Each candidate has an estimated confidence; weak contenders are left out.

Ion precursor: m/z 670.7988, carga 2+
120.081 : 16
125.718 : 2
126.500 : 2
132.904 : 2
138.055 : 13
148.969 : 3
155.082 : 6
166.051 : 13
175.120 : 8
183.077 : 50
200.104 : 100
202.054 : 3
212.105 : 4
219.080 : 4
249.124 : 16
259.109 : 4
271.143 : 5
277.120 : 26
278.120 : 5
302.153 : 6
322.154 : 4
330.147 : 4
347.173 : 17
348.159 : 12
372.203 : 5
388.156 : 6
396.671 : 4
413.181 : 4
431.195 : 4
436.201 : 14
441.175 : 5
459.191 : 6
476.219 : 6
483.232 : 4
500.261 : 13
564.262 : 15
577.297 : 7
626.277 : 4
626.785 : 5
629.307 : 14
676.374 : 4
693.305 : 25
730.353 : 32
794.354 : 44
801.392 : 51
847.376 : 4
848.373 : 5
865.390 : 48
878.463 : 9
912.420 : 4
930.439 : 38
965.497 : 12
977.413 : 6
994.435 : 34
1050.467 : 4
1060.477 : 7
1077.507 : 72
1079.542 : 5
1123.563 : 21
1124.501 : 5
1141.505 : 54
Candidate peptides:
#1 AQFEATEQNM[+15.9949]R [0.99]
PTMs: oxidation on M10; Precursor error: +0.3 ppm; Matched intensity: 81%; Bonds covered: 9 of 10; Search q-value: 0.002; Protein: Paramyosin (MEDL_24660, A0A8S3RM96); Residues: 109-119; Taxon: Mytilus edulis
Ions assigned:
| m/z | ion |
|---|---|
| 120.08 | imm. F |
| 175.12 | y1 |
| 183.08 | b2-NH3 |
| 200.10 | b2 |
| 249.12 | FE-CO internal |
| 259.11 | FE-H2O internal |
| 277.12 | FE internal |
| 322.15 | y2 |
| 330.15 | b3-NH3 |
| 347.17 | b3 |
| 348.16 | FEA internal |
| 372.20 | y3-CH4SO |
| 436.20 | y3 |
| 459.19 | b4-NH3 |
| 476.22 | b4 |
| 500.26 | y4-CH4SO |
| 564.26 | y4 |
| 626.28 | y10-H2O++ |
| 629.31 | y5-CH4SO |
| 693.31 | y5 |
| 730.35 | y6-CH4SO |
| 794.35 | y6 |
| 801.39 | y7-CH4SO |
| 847.38 | y7-H2O |
| 848.37 | y7-NH3 |
| 865.39 | y7 |
| 930.44 | y8-CH4SO |
| 977.41 | y8-NH3 |
| 994.44 | y8 |
| 1077.51 | y9-CH4SO |
| 1141.51 | y9 |

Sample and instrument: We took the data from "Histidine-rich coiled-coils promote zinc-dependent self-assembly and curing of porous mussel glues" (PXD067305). Sample from Mytilus edulis. The enzyme used for digestion was trypsin. The peptides were measured on Orbitrap Fusion.